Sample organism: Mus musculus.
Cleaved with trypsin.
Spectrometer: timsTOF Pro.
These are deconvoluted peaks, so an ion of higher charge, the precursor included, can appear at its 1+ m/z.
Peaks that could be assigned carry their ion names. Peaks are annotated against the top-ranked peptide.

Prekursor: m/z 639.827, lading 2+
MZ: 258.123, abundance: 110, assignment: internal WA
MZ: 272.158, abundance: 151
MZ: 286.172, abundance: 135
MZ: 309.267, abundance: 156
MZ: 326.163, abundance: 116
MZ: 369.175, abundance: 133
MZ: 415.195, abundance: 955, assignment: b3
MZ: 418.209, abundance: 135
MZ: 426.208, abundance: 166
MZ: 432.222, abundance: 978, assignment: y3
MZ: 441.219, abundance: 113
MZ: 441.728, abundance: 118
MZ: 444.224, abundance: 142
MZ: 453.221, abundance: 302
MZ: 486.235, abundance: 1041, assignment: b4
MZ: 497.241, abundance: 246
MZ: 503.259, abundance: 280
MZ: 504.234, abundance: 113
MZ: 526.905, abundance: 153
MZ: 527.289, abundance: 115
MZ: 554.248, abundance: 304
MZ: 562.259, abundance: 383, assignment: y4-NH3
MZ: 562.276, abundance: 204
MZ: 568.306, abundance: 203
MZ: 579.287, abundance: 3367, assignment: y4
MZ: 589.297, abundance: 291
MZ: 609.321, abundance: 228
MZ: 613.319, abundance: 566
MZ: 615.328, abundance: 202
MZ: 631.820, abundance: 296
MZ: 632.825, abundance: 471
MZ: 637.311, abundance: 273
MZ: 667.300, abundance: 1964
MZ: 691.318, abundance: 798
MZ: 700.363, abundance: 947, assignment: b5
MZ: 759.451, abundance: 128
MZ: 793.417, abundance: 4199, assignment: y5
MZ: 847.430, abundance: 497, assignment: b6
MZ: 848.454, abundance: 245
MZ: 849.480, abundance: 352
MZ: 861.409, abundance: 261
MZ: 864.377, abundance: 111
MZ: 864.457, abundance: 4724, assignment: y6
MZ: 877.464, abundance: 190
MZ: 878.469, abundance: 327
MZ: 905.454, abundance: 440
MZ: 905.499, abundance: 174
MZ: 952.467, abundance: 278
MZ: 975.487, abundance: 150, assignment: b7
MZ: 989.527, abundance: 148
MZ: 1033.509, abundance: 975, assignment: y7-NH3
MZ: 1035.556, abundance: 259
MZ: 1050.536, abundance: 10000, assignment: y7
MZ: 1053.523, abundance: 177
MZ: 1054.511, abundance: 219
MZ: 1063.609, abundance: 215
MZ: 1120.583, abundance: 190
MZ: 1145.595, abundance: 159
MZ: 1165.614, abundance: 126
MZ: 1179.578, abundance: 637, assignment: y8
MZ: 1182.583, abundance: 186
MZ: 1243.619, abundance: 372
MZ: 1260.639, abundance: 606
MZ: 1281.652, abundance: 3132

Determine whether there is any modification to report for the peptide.
Yes, modified as follows: hydroxyisobutyrylation on K5.

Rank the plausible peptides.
{"VEWAK(hib)FQER": "good, 90%"}